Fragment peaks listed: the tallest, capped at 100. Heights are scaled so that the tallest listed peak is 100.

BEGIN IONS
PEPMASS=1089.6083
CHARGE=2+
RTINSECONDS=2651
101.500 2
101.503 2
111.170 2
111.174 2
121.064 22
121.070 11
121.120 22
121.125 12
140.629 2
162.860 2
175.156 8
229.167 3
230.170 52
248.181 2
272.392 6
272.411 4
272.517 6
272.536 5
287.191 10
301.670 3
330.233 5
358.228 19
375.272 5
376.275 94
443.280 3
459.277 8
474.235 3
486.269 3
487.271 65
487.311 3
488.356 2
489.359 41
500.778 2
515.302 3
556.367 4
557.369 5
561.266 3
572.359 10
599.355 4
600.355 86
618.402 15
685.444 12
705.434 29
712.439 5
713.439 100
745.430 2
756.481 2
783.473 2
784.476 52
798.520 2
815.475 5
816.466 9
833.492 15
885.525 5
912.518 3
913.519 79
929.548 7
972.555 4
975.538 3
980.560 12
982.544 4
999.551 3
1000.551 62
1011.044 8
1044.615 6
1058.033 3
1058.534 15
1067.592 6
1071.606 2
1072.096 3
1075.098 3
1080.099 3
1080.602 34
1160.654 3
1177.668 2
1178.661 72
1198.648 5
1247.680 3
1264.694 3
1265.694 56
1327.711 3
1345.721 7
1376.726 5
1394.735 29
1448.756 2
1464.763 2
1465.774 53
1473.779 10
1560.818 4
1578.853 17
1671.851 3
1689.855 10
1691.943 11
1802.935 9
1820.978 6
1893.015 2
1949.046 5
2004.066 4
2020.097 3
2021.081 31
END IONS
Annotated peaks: 230.170 tag ion, 287.191 b1, 330.233 a2, 358.228 b2, 376.275 y1, 459.277 a3, 474.235 int. PTFQ, 487.271 b3, 489.359 y2, 561.266 int. PTFQS, 572.359 a4, 600.355 b4, 618.402 y3, 685.444 a5, 705.434 y4, 713.439 b5, 756.481 a6, 784.476 b6, 815.475 y5-H2O, 816.466 y5-NH3, 833.492 y5, 885.525 a7, 913.519 b7, 972.555 a8, 980.560 y6, 982.544 b8-H2O, 1000.551 b8, 1080.602 precursor-H2O++, 1160.654 y8-H2O, 1178.661 y8, 1198.648 b10, 1247.680 y9-H2O, 1265.694 y9, 1327.711 b11-H2O, 1345.721 b11, 1376.726 y10-H2O, 1394.735 y10, 1448.756 y11-NH3, 1465.774 y11, 1473.779 b12, 1560.818 b13, 1578.853 y12, 1671.851 b14-H2O, 1689.855 b14, 1691.943 y13, 1802.935 b15, 1820.978 y14
Putative peptide: (+229.16)-GAELIAESPTFQSEIK(+229.16)
Confidence: secure
Other contenders: none
Chemical formula: C92[13C]8H162N20[15N]2O31 | Theoretical neutral mass: 2177.1985 Da | Precursor error: +1.6 ppm | Backbone bonds with an ion: 14 of 15 | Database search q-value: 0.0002 | Order taken from the database: P9-T10

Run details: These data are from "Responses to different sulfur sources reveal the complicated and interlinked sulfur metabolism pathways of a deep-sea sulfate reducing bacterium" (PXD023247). The sample analysed here came from Oceanidesulfovibrio marinus. Sample conditions: run type: fraction series; strain: CS1; material: cells. Proteolysis was carried out with trypsin. Fragment spectra were generated by HCD and measured on Q Exactive Plus.